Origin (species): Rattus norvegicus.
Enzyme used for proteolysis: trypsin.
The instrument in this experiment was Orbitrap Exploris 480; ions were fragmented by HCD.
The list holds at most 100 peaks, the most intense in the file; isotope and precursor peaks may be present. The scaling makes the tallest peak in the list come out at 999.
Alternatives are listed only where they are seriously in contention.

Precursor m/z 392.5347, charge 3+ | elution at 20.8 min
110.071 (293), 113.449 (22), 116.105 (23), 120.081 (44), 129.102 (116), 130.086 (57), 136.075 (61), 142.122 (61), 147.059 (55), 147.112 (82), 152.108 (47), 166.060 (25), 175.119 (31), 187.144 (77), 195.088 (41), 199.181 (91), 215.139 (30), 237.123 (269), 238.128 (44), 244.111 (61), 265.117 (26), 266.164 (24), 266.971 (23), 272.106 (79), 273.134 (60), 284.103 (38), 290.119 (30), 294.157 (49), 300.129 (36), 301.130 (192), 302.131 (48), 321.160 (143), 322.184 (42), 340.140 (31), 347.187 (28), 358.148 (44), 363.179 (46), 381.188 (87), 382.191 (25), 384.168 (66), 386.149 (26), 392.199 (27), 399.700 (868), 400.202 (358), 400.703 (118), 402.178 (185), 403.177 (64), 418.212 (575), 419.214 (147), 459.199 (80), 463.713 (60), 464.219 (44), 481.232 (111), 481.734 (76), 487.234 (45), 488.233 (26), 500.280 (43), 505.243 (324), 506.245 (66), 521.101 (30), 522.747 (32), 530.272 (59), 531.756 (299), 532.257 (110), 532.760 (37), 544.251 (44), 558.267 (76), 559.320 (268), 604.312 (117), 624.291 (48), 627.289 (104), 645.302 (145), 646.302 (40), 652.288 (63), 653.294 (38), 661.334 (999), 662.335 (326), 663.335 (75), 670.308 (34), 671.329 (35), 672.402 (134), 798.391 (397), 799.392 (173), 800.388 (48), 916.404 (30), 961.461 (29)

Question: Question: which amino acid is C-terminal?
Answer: Residue: lysine (K).

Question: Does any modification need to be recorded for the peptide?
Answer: Yes, as follows: propionamide on C9.

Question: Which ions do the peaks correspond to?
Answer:
110.071 → imm H
129.102 → y1-H2O
130.086 → y1-NH3
136.075 → imm Y
147.112 → y1
187.144 → a2
195.088 → internal HG
215.139 → b2
237.123 → internal TY-CO
238.128 → internal TY-CO M+1
244.111 → internal PC[Propionamide]-CO
265.117 → internal TY
272.106 → internal PC[Propionamide]
273.134 → internal YH-CO
294.157 → internal HGV
301.130 → internal YH
302.131 → internal YH M+1
321.160 → y2
358.148 → internal YHG
381.188 → internal HGVS
382.191 → internal HGVS M+1
384.168 → internal TYH-H2O
399.700 → y7++
400.202 → y3-H2O
402.178 → internal TYH
403.177 → internal TYH M+1
418.212 → y3
419.214 → y3 M+1
459.199 → internal TYHG
481.232 → y8++
481.734 → y8++ M+1
487.234 → y4-H2O
505.243 → y4
506.245 → y4 M+1
522.747 → y9-H2O++
531.756 → y9++
532.257 → y9++ M+1
532.760 → y9++ M+2
604.312 → y5
661.334 → y6
662.335 → y6 M+1
663.335 → y6 M+2
798.391 → y7
799.392 → y7 M+1
800.388 → y7 M+2
961.461 → y8

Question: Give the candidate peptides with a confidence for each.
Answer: LTYHGVSPC[Propionamide]K
Confidence: probable

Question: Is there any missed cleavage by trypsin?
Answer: Missed cleavages: none.

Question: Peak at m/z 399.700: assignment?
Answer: The identity of the m/z 399.700 peak is y7++: the last 7 residues (HGVSPCK), charge 2+.

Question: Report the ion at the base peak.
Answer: m/z 661.334: y6, the last 6 residues (GVSPCK), charge 1+.